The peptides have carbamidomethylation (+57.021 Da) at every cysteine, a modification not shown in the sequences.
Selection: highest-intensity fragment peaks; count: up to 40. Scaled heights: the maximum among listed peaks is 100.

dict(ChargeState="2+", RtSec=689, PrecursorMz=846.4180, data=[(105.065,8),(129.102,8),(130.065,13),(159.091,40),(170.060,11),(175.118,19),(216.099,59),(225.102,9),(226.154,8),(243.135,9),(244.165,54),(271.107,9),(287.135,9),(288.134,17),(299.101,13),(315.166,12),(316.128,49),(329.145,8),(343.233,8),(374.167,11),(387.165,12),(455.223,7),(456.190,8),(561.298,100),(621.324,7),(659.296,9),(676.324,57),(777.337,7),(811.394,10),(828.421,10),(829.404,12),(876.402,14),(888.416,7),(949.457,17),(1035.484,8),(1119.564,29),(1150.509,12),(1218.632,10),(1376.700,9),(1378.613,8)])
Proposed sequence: WEASVGLAEQYDVPK (prob. 99%)
Modifications: none | Molecular formula: C77H114N18O25 | Share of listed intensity explained: 41% | Bond coverage: 8 of 14 | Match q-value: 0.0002 | Measured neutral mass: 1690.821 Da | Order not shown by the fragments: W1-E2, G6-L7, A8-Q10, Y11-D12, P14-K15
Assignments: 244.165 -> y2; 343.233 -> y3; 621.324 -> y5; 949.457 -> y8; 1119.564 -> y10; 1218.632 -> y11; 1376.700 -> y13; 316.128 -> b2; 387.165 -> b3; 129.102 -> y1-H2O; 226.154 -> y2-H2O; 456.190 -> b4-H2O; 288.134 -> a2; 315.166 -> internal ASVG; 329.145 -> internal AEQ; 159.091 -> imm. W

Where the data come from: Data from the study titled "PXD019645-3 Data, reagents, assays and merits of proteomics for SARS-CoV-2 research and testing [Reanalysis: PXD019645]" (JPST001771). Sample details: material: cells. enzyme=trypsin. Mass spectrometer used: Orbitrap Fusion Lumos.